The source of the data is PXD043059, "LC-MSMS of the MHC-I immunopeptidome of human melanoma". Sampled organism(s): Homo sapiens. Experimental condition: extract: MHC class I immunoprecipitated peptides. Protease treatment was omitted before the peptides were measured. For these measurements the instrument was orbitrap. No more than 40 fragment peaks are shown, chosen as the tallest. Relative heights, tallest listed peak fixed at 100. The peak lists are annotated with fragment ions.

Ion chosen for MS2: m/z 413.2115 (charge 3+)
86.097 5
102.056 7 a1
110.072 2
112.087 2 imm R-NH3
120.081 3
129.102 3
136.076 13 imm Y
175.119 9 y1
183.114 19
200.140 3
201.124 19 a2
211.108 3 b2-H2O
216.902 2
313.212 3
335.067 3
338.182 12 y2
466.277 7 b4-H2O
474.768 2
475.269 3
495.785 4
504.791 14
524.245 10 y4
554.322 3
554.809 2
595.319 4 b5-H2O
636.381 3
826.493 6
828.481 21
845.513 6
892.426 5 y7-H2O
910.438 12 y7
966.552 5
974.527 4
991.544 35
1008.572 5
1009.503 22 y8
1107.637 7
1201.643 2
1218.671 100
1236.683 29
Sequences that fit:
#1 EVVRETGEYR (prob. 99%)
Precursor mass error: +2.3 ppm
Explained intensity: 30%
Backbone bonds with an ion: 5 of 9
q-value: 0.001
Protein match: E3 ubiquitin-protein ligase BRE1B (RNF40, O75150)
Protein's organism: Homo sapiens